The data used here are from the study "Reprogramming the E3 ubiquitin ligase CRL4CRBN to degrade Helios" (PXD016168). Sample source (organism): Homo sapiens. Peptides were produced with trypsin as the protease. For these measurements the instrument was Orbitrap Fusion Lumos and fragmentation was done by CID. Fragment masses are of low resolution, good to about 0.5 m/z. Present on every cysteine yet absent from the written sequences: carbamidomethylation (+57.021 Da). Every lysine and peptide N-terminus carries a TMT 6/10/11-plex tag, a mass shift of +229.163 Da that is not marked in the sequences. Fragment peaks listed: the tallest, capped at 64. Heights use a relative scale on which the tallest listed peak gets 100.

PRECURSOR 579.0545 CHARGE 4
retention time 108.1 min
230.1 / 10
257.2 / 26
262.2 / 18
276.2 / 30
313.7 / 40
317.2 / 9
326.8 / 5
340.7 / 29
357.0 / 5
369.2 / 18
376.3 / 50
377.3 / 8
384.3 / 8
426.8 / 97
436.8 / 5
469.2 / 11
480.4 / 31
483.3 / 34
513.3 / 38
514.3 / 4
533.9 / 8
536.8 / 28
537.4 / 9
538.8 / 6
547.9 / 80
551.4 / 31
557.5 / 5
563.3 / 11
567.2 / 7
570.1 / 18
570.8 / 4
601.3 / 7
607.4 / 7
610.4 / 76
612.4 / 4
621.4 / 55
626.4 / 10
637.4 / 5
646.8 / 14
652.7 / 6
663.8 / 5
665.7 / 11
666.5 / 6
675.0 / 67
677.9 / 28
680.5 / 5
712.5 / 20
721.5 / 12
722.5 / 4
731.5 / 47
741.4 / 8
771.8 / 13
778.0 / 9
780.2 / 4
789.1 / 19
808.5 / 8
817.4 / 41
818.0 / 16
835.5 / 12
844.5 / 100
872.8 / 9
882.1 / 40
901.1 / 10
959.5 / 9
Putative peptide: SPHEGDLEFISMDLHK
Match confidence: 99%
PTMs: only the fixed ones
Share of listed intensity explained: 85%
Bonds covered: 14 of 15
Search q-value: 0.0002
Taxon: Homo sapiens
Annotated peaks:
257.2  y2++
276.2  b3++
313.7  y3++
317.2  b1
340.7  b4++
369.2  b5++
376.3  y1
377.3  y1 isotope
426.8  b6++
436.8  y5++
480.4  y6++
483.3  b7++
513.3  y2
514.3  y2 isotope
536.8  y7++
538.8  b8-H2O++
547.9  b8++
551.4  b3
601.3  y8-H2O++
610.4  y8++
612.4  b9-H2O++
621.4  b9++
626.4  y3
646.8  b15+++
675.0  y9++
677.9  b10++
680.5  b4
712.5  b11-H2O++
721.5  b11++
731.5  y10++
741.4  y4
778.0  b12-H2O++
789.1  y11++
808.5  y12-H2O++
817.4  y12++
835.5  b13-H2O++
844.5  b13++
882.1  y13++
901.1  b14++
959.5  y6